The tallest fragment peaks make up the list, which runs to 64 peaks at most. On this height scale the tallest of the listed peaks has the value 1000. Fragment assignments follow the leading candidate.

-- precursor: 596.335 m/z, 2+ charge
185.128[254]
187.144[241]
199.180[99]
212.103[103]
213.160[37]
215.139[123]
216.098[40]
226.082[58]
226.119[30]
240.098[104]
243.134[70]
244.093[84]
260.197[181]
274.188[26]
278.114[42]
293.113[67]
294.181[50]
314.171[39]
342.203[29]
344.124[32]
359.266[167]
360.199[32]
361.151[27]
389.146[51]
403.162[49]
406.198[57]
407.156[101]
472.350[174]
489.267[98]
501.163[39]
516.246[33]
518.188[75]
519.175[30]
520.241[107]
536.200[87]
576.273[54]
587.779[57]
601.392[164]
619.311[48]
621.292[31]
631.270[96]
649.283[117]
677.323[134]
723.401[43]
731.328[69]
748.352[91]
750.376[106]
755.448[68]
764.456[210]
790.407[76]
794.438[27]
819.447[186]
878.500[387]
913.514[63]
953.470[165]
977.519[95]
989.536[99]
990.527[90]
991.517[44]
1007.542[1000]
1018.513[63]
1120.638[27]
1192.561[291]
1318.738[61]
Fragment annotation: b2 at 185.128, LV internal at 213.160, IE-CO internal at 215.139, EN-CO internal at 216.098, EN-H2O internal at 226.082, IE internal at 243.134, EN internal at 244.093, y2 at 260.197, NY internal at 278.114, YE internal at 293.113, b3 at 314.171, ELV internal at 342.203, y3 at 359.266, ENY-H2O internal at 389.146, YEL internal at 406.198, ENY internal at 407.156, y4 at 472.350, IENY internal at 520.241, ENYE internal at 536.200, y5 at 601.392, y6 at 764.456, y7 at 878.500, y8-H2O at 989.536, y8 at 1007.542
Proposed peptides:
1. AIENYELVLK (99%)
Modified residues: none; Formula: C55H90N12O17; Theoretical neutral mass: 1190.6547 Da; Matched intensity: 53%; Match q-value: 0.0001; Protein's organism: Saccharomyces cerevisiae; Residues the ladder does not order: A1-I2, L9-K10

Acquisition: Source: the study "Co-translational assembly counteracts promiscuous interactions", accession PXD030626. The sample was prepared from Saccharomyces cerevisiae. Protease: trypsin. Note that the instrument was Orbitrap Fusion Lumos. Where isotope peaks gave a fragment's charge, it was converted to its singly charged m/z.